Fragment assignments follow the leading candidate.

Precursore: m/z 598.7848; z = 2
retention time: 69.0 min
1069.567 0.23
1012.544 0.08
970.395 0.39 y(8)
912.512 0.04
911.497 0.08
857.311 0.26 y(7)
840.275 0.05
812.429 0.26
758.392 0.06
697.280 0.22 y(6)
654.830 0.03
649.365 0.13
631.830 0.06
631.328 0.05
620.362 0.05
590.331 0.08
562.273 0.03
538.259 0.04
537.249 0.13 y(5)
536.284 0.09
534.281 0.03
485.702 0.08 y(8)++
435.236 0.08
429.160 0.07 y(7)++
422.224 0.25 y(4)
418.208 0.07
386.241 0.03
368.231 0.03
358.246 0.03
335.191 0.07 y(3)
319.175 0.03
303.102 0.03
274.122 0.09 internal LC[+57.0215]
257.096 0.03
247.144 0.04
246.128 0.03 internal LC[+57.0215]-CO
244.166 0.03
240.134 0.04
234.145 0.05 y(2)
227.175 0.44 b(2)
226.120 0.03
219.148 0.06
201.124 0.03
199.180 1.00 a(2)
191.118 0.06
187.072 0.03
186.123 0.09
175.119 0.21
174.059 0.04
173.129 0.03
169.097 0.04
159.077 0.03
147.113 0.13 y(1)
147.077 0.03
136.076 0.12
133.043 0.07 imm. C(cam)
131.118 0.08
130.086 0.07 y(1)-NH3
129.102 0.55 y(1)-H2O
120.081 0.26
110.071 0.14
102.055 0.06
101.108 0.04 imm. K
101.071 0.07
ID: LILC[+57.0215]C[+57.0215]N[+0.9840]STSK
Conf.: secure
Mods: carbamidomethylation on C4, carbamidomethylation on C5 and deamidation on N6; Matched intensity: 55%; Bond coverage: 8 of 9; Source protein: Replication factor C subunit 3 (RFC3, P40938); Residues: 161-170; Order taken from the database: none
Probably mixed in: KGTVYLTPYR [z=2] - 175.119 y(1) | 186.123 b(2) | 386.241 b(4) | 435.236 y(3) | 536.284 y(4) | 649.365 y(5) | 812.429 y(6) | 911.497 y(7) | 1012.544 y(8) | 1069.567 y(9)

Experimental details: Sample from Homo sapiens. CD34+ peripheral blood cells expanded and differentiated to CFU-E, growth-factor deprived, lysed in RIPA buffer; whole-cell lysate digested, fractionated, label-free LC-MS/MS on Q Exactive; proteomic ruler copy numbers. Experimental condition: strain: primary erythroid progenitor (CFU-E) cells; material: whole cell lysate; clinical group: healthy donor; treatment: unstimulated, growth factor deprived; method: label-free LC-MS/MS, Q Exactive. Protein cleavage by trypsin. The fragments were produced by HCD.